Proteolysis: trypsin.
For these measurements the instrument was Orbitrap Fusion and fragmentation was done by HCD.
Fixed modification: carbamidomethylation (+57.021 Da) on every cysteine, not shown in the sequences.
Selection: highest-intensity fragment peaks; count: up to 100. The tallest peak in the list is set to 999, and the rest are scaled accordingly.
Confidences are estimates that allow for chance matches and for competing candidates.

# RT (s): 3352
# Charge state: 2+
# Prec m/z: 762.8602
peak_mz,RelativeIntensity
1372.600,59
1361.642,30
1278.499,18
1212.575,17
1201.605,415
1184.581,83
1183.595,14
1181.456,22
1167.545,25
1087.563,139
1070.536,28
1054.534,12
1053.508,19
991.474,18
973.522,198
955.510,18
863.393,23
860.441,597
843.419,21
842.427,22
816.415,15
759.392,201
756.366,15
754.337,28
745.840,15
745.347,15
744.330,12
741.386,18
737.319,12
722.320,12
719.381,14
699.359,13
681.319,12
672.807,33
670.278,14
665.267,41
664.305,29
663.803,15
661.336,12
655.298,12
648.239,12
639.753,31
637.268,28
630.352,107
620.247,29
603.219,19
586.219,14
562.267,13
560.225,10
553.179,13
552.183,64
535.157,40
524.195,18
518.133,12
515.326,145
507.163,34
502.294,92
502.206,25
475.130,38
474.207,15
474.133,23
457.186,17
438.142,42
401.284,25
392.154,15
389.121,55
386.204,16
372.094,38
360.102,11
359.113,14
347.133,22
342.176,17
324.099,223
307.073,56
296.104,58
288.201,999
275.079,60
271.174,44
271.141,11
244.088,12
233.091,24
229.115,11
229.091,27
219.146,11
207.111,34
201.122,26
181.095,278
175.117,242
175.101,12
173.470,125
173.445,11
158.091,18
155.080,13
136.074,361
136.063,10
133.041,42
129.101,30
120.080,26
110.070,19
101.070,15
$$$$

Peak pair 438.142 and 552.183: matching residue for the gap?
The gap comes to 114.041. The residue that fits is asparagine (N), residue mass 114.043.

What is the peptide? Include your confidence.
YCNNLTEDNLIR
Reliability: 0.99

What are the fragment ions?
175.117 -> y1, 288.201 -> y2, 401.284 -> y3, 515.326 -> y4, 630.352 -> y5, 759.392 -> y6, 860.441 -> y7, 973.522 -> y8, 1087.563 -> y9, 1201.605 -> y10, 1361.642 -> y11, 681.319 -> y11++, 324.099 -> b2, 438.142 -> b3, 552.183 -> b4, 665.267 -> b5, 158.091 -> y1-NH3, 271.174 -> y2-NH3, 741.386 -> y6-H2O, 842.427 -> y7-H2O, 843.419 -> y7-NH3, 955.510 -> y8-H2O, 1070.536 -> y9-NH3, 1183.595 -> y10-H2O, 1184.581 -> y10-NH3, 672.807 -> y11-NH3++, 535.157 -> b4-NH3, 648.239 -> b5-NH3, 296.104 -> a2, 637.268 -> a5, 754.337 -> parent-NH3++, 229.091 -> NN internal, 275.079 -> CN internal, 342.176 -> NNL internal, 389.121 -> CNN internal, 502.206 -> CNNL internal, 133.041 -> immonium C(cam), 136.074 -> immonium Y

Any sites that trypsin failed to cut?
Zero missed sites.

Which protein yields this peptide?
protein-glutamine gamma-glutamyltransferase (ROHU_005498, A0A498N4K0), residues 2416 to 2427; number of other genes with the same peptide: 1.

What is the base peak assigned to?
At m/z 288.201 the ion is y2, which denotes the last 2 residues (IR), charge 1+.

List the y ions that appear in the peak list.
y1, y2, y3, y4, y5, y6, y7, y8, y9, y10 and y11.